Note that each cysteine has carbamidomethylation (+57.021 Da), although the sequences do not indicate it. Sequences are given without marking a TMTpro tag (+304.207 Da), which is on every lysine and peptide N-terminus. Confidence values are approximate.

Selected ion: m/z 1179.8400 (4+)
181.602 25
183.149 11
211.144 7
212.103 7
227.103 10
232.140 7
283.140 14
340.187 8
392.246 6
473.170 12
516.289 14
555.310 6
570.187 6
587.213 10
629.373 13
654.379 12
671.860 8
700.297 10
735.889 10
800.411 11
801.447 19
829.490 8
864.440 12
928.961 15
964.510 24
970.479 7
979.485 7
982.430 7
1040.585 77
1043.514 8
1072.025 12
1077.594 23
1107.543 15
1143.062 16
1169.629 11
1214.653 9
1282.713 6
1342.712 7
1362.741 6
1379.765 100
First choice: SYVFYLHQQEQETQGAAAPANPEMDNLPLEPNSILGQVGR - 99%
Modifications: only the fixed ones
Molecular formula: C201[13C]7H320N54[15N]2O67S
Matched intensity: 94%
From protein: Bcl-2 homologous antagonist/killer (Bak1, O08734)
Location: 35-74
Residues the ladder does not order: A18-L27, P31-N32, S33-I34, G36-V38, G39-R40
Fragment matches: 232.14 (y2), 516.29 (y5), 629.37 (y6), 829.49 (y8), 1040.59 (y10), 1169.63 (y11), 1282.71 (y12), 1379.77 (y13), 392.25 (b1), 555.31 (b2), 654.38 (b3), 801.45 (b4), 964.51 (b5), 1077.59 (b6), 1214.65 (b7), 1342.71 (b8), 671.86 (b8++), 735.89 (b9++), 800.41 (b10++), 864.44 (b11++), 928.96 (b12++), 979.49 (b13++), 1043.51 (b14++), 1072.03 (b15++), 1107.54 (b16++), 1143.06 (b17++), 1362.74 (y13-NH3), 970.48 (b13-H2O++), 183.15 (internal LP-CO), 211.14 (internal LP), 212.10 (internal NP), 227.10 (internal PE), 283.14 (internal PAN), 340.19 (internal PLE), 473.17 (internal PEMD), 587.21 (internal PEMDN), 700.30 (internal PEMDNL)

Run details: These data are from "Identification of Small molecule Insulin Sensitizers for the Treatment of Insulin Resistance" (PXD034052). The material is from Mus musculus. Sample details: multiplex: pooled TMTpro-16plex channels of mixed experimental conditions. Cleaved with trypsin. The instrument in this experiment was Orbitrap Eclipse; ions were fragmented by HCD.